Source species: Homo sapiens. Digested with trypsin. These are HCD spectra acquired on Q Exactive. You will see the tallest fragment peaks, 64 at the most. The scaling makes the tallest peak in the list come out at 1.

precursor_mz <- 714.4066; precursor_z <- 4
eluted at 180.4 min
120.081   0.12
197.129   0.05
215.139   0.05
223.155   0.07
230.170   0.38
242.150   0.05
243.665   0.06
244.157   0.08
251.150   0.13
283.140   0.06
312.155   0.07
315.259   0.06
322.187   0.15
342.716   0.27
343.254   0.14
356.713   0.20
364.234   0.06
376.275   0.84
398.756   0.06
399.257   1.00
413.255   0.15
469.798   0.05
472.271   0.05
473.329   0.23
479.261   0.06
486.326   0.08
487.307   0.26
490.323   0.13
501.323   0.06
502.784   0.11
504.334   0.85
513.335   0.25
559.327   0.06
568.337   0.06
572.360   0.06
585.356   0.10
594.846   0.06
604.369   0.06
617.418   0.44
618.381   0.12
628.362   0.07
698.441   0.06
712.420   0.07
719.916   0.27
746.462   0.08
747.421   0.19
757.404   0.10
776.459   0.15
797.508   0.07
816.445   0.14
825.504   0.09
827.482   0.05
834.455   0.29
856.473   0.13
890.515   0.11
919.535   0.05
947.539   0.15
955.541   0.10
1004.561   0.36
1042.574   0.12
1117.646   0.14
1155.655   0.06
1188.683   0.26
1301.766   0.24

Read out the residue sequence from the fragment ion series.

For the precursor at m/z 714.4066 in charge state 4+, the neutral mass is 2853.597 Da.

Start at 19.018 (water plus a proton) and follow the y series from the C-terminus:
y1 376.275: +357.257 = K(+229.16)
y2 504.334: +128.059 = Q
y3 617.418: +113.084 = L/I
y4 746.462: +129.044 = E
From the last y ion up to MH+: 2108.14 = a gap, left open

b ladder, starting at 1.007 for a proton, read from the N-terminus:
b1 343.254: +342.247 = L/I with the terminal +229.16
b2 490.323: +147.069 = F
b3 618.381: +128.058 = Q
b4 747.421: +129.040 = E
b5 834.455: +87.034 = S
b6 947.539: +113.084 = L/I
b7 1004.561: +57.022 = G
b8 1117.646: +113.085 = L/I
b9 1188.683: +71.037 = A
b10 1301.766: +113.083 = L/I

Joining the ladders at b 1301.766 and y 746.462: 807.38 = a gap, left open

The steps fix (+229.16)-LFQESLGLAL(807.38 Da)ELQK(+229.16), where a mass stands for residues that they leave open. L = Leu or Ile.

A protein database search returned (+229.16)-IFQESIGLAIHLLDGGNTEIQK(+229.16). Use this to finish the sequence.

The gap of 807.38 is HLLDGGNT, calculated 807.388.
Its calculated mass is 2853.601 Da, and the precursor gives 2853.597.

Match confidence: firm, 99%
Fragment assignments:
* 120.081 = imm F
* 223.155 = IH-CO internal
* 230.170 = cleaved tag
* 242.150 = IQ internal
* 244.157 = y2-NH3(2+)
* 251.150 = IH internal
* 315.259 = a1
* 322.187 = AIH internal
* 343.254 = b1
* 364.234 = IHL internal
* 376.275 = y1
* 472.271 = y6-H2O(2+)
* 479.261 = HLLD internal
* 486.326 = y2-H2O
* 487.307 = y2-NH3
* 490.323 = b2
* 504.334 = y2
* 617.418 = y3
* 618.381 = b3
* 719.916 = b11(2+)
* 746.462 = y4
* 747.421 = b4
* 776.459 = b12(2+)
* 816.445 = b5-H2O
* 834.455 = b5
* 890.515 = b14(2+)
* 947.539 = b6
* 1004.561 = b7
* 1117.646 = b8
* 1188.683 = b9
* 1301.766 = b10